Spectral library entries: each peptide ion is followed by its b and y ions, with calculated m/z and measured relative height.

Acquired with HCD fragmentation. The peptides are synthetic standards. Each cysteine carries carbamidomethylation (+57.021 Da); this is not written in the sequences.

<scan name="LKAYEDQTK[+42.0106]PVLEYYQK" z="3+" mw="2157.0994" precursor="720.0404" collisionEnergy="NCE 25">
<mz>147.113 242.186 275.171 438.235 520.277 560.288 601.298 605.329 608.814 658.348 730.341 843.425 848.415 942.493 949.463 1039.546 1119.568 1209.651 1315.689</mz>
<intensity>4 3 2 3 43 12 6 9 2 3 10 20 4 6 9 100 24 3 2</intensity>
<label>"y1" "b2" "y2" "y3" "y8++" "b9++" "y4" "b5" "b10++" "b11++" "y5" "y6" "b7" "y7" "b8" "y8" "b9" "y9" "b11"</label>
</scan>

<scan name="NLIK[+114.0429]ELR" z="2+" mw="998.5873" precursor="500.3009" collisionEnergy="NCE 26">
<mz>175.119 228.134 288.203 330.195 341.218 386.737 417.246 443.279 583.356 659.383 712.399 772.468 825.483 885.552</mz>
<intensity>8 42 12 2 19 31 18 28 1 82 1 100 2 4</intensity>
<label>"y1" "b2" "y2" "y4++" "b3" "y5++" "y3" "y6++" "b4" "y4" "b5" "y5" "b6" "y6"</label>
</scan>

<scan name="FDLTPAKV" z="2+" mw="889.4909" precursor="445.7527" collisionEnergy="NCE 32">
<mz>118.086 246.181 263.103 317.218 376.187 414.271 477.234 515.319 628.403 743.430</mz>
<intensity>11 49 58 10 6 100 4 33 20 26</intensity>
<label>"y1" "y2" "b2" "y3" "b3" "y4" "b4" "y5" "y6" "y7"</label>
</scan>

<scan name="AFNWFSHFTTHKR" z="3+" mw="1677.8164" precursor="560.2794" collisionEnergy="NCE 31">
<mz>175.119 219.113 303.214 333.156 395.222 440.273 463.751 507.267 519.235 541.320 580.802 620.283 642.368 673.841 730.863 789.437 804.397 926.495 1013.528 1160.596</mz>
<intensity>20 24 5 9 3 6 16 29 4 9 53 1 19 49 100 18 11 9 13 8</intensity>
<label>"y1" "b2" "y2" "b3" "y6++" "y3" "y7++" "y8++" "b4" "y4" "y9++" "b10++" "y5" "y10++" "y11++" "y6" "y12++" "y7" "y8" "y9"</label>
</scan>

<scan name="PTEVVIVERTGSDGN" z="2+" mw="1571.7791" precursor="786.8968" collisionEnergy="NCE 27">
<mz>133.061 190.082 199.108 305.109 328.150 392.141 427.219 449.163 526.287 550.210 634.846 639.371 692.359 706.311 720.870 738.440 835.354 867.482 934.422 1023.583 1047.506 1124.631 1146.575 1181.652 1245.643 1268.684 1374.686 1440.733 1475.734</mz>
<intensity>4 3 24 4 58 4 91 5 66 9 2 29 12 19 6 10 38 4 66 10 100 6 71 4 19 2 20 1 6</intensity>
<label>"y1" "y2" "b2" "y3" "b3" "y4" "b4" "y5" "b5" "y6" "b12++" "b6" "b13++" "y7" "b14++" "b7" "y8" "b8" "y9" "b9" "y10" "b10" "y11" "b11" "y12" "b12" "y13" "b14" "y14"</label>
</scan>

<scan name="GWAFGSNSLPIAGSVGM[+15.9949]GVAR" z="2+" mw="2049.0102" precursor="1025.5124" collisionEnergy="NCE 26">
<mz>175.119 244.108 246.156 315.145 402.246 462.214 519.235 549.281 565.803 606.303 705.371 720.310 792.403 807.342 849.425 868.443 903.962 920.462 1033.546 1130.599 1201.600 1243.683 1330.715 1444.758 1531.790 1588.811 1735.880</mz>
<intensity>4 5 4 10 3 2 3 1 2 12 4 2 3 4 16 4 2 26 3 100 2 10 9 5 3 8 1</intensity>
<label>"y1" "b2" "y2" "b3" "y4" "b4" "b5" "y5" "y12++" "y6" "y7" "b7" "y8" "b8" "y9" "y18++" "y19++" "y10" "y11" "y12" "b12" "y13" "y14" "y15" "y16" "y17" "y18"</label>
</scan>

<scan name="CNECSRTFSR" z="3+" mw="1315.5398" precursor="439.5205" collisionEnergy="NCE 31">
<mz>175.119 262.151 275.081 333.688 377.204 404.123 409.219 457.219 510.267 521.740 578.762</mz>
<intensity>13 13 9 12 49 2 10 65 14 98 100</intensity>
<label>"y1" "y2" "b2" "y5++" "y6++" "b3" "y3" "y7++" "y4" "y8++" "y9++"</label>
</scan>

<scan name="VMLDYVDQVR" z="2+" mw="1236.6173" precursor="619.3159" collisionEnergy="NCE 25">
<mz>175.119 231.116 274.187 344.200 390.206 402.246 459.227 504.261 517.273 569.782 616.341 622.291 721.359 779.405 894.432 964.444 1007.516 1138.556</mz>
<intensity>5 62 3 8 3 6 9 14 22 11 26 5 3 34 63 1 100 9</intensity>
<label>"y1" "b2" "y2" "b3" "y6++" "y3" "b4" "y8++" "y4" "y9++" "y5" "b5" "b6" "y6" "y7" "b8" "y8" "y9"</label>
</scan>